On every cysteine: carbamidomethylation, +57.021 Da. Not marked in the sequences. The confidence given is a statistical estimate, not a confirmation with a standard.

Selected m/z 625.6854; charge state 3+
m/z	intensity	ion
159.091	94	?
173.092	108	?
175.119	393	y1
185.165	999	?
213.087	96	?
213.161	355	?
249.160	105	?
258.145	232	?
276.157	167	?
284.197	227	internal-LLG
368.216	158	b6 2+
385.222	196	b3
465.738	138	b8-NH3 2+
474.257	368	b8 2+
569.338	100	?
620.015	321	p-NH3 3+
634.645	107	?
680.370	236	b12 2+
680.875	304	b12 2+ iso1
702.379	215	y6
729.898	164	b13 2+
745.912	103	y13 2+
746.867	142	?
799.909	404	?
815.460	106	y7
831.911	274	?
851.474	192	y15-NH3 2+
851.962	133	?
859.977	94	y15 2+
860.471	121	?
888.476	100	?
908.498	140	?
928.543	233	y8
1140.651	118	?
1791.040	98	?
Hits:
1. REVPPRPDLLGEVLER - very strong, 99%
Modifications: none
Error: -1.6 ppm
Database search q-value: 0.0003
Protein's organism: Cupriavidus metallidurans
Neutral mass: 1874.034 Da
Order not fixed by the main ion series: E2-V3, P4-R6, P7-D8, G11-E12, L14-E15

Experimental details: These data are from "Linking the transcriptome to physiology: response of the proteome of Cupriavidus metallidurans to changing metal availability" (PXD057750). Species of origin: Cupriavidus metallidurans CH34. Sample details: medium: Tris-buffered mineral salt medium with sodium gluconate. Digest: trypsin. These are HCD spectra acquired on Orbitrap Exploris 480.